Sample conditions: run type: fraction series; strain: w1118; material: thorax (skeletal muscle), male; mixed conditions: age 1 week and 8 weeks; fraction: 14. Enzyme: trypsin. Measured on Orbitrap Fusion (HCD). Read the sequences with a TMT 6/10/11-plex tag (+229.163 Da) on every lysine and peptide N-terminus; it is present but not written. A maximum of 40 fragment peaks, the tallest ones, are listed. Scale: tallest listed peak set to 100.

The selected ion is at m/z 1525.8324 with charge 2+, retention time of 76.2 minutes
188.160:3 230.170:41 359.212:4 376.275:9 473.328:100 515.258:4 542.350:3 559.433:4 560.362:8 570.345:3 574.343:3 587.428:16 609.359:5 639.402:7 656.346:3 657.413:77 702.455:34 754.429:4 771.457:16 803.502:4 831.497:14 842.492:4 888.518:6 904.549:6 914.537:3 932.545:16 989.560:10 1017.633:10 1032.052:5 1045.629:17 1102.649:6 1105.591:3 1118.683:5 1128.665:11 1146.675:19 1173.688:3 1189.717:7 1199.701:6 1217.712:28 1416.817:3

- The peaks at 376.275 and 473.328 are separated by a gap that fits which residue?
  Peak-to-peak difference 97.053; matches proline (P), residue mass 97.053.

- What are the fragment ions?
  376.28 = y1 +K | 473.33 = y2 +P | 560.36 = y3 +S | 657.41 = y4 +P | 771.46 = y5 +N | 842.49 = y6 +A | 989.56 = y7 +F | 587.43 = b1 +K | 702.46 = b2 +D | 831.50 = b3 +E | 932.55 = b4 +T | 1045.63 = b5 +I | 1146.68 = b6 +T | 1217.71 = b7 +A | 542.35 = y3-H2O | 639.40 = y4-H2O | 754.43 = y5-NH3 | 914.54 = b4-H2O | 1128.67 = b6-H2O | 1199.70 = b7-H2O | 559.43 = a1 | 803.50 = a3 | 904.55 = a4 | 1017.63 = a5 | 1118.68 = a6 | 1189.72 = a7 | 230.17 = whole tag

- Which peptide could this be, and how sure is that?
  KDETITAPTSLTTEDFANPSPK (99%)

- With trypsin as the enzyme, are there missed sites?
  It contains 1, located after K1.

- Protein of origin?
  NADH dehydrogenase [ubiquinone] 1 beta subcomplex subunit 11, mitochondrial (NP15.6, Q9V3L7), residues 35 to 56.

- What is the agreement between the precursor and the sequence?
  The m/z should be 1525.8287 in theory, so the error is +2.4 ppm.